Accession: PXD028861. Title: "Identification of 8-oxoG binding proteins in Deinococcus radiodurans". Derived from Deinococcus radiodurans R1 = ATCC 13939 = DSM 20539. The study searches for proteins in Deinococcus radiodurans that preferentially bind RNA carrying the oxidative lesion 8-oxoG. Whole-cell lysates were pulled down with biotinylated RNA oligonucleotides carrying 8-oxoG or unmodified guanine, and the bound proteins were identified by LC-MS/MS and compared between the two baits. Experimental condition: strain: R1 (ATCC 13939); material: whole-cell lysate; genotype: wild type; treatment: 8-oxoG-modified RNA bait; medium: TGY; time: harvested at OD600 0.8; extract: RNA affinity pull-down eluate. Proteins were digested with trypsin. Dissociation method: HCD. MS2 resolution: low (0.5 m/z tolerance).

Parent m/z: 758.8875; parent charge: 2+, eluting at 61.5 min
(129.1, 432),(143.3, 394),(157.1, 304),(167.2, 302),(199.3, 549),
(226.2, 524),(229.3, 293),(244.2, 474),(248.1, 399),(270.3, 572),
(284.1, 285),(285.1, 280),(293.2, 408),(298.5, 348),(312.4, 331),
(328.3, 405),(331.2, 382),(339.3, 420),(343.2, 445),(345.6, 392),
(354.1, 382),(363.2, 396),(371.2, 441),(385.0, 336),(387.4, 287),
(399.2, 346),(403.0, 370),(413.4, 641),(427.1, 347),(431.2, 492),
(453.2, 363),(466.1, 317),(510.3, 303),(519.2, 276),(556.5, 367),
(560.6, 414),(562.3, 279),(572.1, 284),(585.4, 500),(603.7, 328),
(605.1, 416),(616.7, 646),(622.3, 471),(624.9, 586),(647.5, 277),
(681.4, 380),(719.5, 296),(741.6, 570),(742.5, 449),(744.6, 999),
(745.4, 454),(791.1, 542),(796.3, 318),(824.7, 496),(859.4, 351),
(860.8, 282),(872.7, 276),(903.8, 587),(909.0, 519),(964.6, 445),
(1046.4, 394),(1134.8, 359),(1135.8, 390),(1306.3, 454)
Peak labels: y2 +TK at 248.1 | y5 +ASL at 519.2 | y6 +Q at 647.5 | y7 +P at 744.6 | y8 +D at 859.4 | y9 2+ +C[+57.0215] at 510.3 | b3 +VAV at 270.3 | y1-H2O at 129.1 | a2 at 143.3 | y7 isotope at 745.4
Sequence: VAVLDC[+57.0215]DPQASLTK
Conf.: 90%
Mods: carbamidomethylation on C6
Calculated monoisotopic mass: 1515.7603 Da
Matched intensity: 17%
Backbone bonds with an ion: 7 of 13
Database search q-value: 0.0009
Protein: Chromosome partitioning ATPase, putative, ParA family (DR_B0031, Q9RZT2)
Species: Deinococcus radiodurans
Order taken from the database: V1-V3, L4-D5, A10-L12, T13-K14